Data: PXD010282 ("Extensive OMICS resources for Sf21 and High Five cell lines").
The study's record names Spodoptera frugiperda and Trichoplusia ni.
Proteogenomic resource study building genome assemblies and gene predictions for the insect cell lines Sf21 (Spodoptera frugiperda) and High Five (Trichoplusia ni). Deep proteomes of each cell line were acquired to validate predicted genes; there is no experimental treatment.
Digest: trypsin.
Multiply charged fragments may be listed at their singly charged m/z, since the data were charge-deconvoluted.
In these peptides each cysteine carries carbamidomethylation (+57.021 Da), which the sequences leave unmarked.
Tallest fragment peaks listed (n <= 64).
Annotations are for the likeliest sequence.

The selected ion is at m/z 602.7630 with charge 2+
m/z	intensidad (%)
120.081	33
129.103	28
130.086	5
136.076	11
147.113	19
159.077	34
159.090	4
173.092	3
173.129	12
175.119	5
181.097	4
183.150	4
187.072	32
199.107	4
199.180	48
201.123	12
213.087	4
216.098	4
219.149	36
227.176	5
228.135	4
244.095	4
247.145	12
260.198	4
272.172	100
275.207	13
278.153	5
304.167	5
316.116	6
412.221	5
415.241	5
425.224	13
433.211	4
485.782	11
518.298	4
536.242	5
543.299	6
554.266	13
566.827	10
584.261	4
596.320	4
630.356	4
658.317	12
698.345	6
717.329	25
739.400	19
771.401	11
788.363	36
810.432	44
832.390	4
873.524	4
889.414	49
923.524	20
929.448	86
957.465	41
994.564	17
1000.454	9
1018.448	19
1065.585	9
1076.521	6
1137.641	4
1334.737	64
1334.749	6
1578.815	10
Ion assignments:
- 889.41: y(7)
- 788.36: y(6)
- 159.08: a(2)
- 120.08: imm. F
- 187.07: b(2)
- 129.10: y(1)-H2O
- 717.33: y(5)
- 147.11: y(1)
- 1018.45: y(8)
- 425.22: y(3)
- 554.27: y(4)
- 136.08: imm. Y
- 1000.45: y(8)-H2O
- 316.12: b(3)
- 130.09: y(1)-NH3
- 536.24: y(9)-H2O 2+
- 278.15: y(2)
Peptide: DAETAYEFMK
How sure: high, 99%
Mods: none; Calculated mass: 1203.5118 Da; Mass error: -0.3 ppm; Matched intensity: 33%; Cleavages seen: 8 of 9; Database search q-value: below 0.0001; Protein's organism: Trichoplusia ni; Stretches of unproven order: D1-A2